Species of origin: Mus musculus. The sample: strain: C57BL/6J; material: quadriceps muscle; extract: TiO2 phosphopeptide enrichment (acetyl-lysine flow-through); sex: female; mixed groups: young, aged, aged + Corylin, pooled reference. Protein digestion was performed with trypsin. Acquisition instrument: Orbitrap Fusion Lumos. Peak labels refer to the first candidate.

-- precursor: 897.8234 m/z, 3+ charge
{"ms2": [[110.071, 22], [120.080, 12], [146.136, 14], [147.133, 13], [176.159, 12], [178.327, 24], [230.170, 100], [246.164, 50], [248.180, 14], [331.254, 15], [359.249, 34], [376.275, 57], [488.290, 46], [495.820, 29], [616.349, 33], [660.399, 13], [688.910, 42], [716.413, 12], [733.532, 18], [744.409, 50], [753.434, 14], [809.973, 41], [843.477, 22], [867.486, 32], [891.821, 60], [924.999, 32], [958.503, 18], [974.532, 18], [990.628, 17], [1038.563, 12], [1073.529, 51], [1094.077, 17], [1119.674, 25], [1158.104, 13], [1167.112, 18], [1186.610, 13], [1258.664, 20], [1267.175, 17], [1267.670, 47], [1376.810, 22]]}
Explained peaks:
y1 376.275
y2 733.532
y4 990.628
y4^2+ 495.820
y5 1119.674
y7^2+ 660.399
y8 1376.810
y8^2+ 688.910
y9^2+ 753.434
y10^2+ 809.973
y11^2+ 867.486
y12^2+ 924.999
b5 843.477
b6 958.503
b7 1073.529
b8 1186.610
y1-NH3 359.249
p-H2O^3+ 891.821
int EQEK(+229.16) 744.409
whole tag 230.170
First choice: (+229.16)-LE(+14.02)QQTDDLEGSLEQEK(+229.16)K(+229.16)
Confidence: 0.80